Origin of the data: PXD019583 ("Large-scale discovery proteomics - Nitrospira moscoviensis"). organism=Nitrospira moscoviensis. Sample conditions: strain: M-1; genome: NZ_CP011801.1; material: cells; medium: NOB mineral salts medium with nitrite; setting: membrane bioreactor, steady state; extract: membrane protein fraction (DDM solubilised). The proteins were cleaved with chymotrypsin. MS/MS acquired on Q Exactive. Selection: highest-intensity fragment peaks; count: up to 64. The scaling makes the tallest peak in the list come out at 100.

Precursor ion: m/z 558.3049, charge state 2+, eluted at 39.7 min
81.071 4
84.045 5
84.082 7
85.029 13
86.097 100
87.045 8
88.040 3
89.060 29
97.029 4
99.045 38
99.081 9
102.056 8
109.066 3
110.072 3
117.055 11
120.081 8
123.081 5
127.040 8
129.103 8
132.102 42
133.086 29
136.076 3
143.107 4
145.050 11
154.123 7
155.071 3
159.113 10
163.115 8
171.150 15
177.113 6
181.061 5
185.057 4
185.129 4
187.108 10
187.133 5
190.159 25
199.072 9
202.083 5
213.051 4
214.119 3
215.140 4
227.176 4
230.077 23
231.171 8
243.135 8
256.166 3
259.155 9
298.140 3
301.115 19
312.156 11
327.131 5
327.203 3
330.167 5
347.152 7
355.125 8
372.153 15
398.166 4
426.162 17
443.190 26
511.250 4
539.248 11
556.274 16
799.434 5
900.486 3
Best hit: DNAAAIIESVI (98%)
Modified residues: none; Formula: C48H82N12O18; Calculated mass: 1114.5870 Da; Matched intensity: 53%; Backbone bonds with an ion: 7 of 10; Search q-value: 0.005; Protein match: Large ribosomal subunit protein uL1 (rplA, A0A0K2G9K8); Location: 183-193; Neutral mass: 1114.595 Da; Residues whose order the peaks leave open: D1-N2, I7-S9
Fragment annotation: 132.102 = y1 | 231.171 = y2 | 230.077 = b2 | 301.115 = b3 | 372.153 = b4 | 443.190 = b5 | 556.274 = b6 | 213.051 = b2-NH3 | 355.125 = b4-NH3 | 426.162 = b5-NH3 | 539.248 = b6-NH3 | 88.040 = a1 | 202.083 = a2 | 159.113 = SV-CO internal | 185.129 = AI internal | 187.108 = SV internal | 214.119 = AAA internal | 215.140 = IE-CO internal | 227.176 = II internal | 243.135 = IE internal | 256.166 = AAI internal | 312.156 = IES-H2O internal | 327.203 = AAAI internal | 330.167 = IES internal | 84.045 = imm. E-H2O | 86.097 = imm. L/I | 102.056 = imm. E